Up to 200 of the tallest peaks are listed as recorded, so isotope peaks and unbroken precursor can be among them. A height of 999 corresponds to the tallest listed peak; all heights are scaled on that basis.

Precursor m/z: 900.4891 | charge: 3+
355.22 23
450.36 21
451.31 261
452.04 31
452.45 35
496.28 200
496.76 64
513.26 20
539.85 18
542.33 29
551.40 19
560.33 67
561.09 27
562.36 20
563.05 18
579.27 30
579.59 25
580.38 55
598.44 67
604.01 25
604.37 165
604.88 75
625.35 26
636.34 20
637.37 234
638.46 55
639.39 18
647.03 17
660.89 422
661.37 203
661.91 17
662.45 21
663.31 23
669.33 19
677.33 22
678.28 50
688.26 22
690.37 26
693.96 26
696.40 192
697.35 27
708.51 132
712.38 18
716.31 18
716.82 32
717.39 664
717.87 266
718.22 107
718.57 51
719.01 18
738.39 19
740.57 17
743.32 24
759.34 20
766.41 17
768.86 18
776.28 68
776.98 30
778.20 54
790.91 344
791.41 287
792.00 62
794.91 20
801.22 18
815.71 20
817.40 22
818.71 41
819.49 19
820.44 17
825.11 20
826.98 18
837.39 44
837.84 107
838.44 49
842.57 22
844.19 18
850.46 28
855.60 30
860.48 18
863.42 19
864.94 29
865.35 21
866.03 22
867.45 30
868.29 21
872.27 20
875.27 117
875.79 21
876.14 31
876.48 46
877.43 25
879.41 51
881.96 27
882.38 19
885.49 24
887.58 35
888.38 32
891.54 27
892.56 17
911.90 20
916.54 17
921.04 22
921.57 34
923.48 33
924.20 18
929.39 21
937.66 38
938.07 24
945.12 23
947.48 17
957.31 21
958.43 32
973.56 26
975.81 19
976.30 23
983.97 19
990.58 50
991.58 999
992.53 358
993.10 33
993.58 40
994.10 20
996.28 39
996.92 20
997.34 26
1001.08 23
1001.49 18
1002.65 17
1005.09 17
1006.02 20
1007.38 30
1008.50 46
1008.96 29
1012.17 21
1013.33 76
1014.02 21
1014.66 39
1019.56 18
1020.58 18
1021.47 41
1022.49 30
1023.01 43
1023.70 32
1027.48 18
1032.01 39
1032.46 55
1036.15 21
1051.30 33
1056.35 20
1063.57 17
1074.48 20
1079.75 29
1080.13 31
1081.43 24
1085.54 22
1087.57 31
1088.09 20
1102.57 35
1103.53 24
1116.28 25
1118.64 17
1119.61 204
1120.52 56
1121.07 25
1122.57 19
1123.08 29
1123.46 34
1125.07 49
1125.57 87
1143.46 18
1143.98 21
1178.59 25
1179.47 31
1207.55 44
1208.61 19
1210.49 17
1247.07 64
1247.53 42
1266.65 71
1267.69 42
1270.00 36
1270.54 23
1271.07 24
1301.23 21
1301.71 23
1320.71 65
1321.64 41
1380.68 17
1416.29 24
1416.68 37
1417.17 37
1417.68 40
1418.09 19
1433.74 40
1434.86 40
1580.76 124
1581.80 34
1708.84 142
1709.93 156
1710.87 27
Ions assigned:
y1	451.31
y6^2+	496.28
b8^2+	604.37
y2	637.37
y2 iso1	638.46
b9^2+	660.89
b3	696.40
b3 iso1	697.35
y3	708.51
b10^2+	717.39
b11^2+	790.91
y4	837.39
y6-H2O	973.56
y6	991.58
y6 iso1	992.53
b6	1021.47
b6 iso1	1022.49
y7	1119.61
y7 iso1	1120.52
b17^2+	1125.57
b8	1207.55
b8 iso1	1208.61
y8	1266.65
y8 iso1	1267.69
b9	1320.71
b9 iso1	1321.64
b10	1433.74
b10 iso1	1434.86
b11	1580.76
b11 iso1	1581.80
b12	1708.84
b12 iso1	1709.93
Assignment: [TMTpro]-DYIPVEGELLFQPGEAWK[TMTpro] - near certain
Modifications: a TMTpro tag on the N-terminus and a TMTpro tag on K18; Molecular formula: C115[13C]14H193N23[15N]4O35; Theoretical neutral mass: 2698.4503 Da; Intensity explained: 49%; Cleavages seen: 11 of 17; From protein: Integrin beta-4 (ITGB4, P16144); Taxon: Homo sapiens; Observed mass: 2698.445 Da

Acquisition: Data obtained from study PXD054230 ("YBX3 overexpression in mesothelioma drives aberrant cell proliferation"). Source species: Homo sapiens. The sample: material: cultured cells; mixed conditions: mesothelioma patient-derived cell lines 7T, 8T, 13T and healthy primary control cells. The digestion used trypsin. MS2 spectra: CID, acquired on Orbitrap Fusion Lumos. The fragment scans are low resolution (about ±0.5 m/z).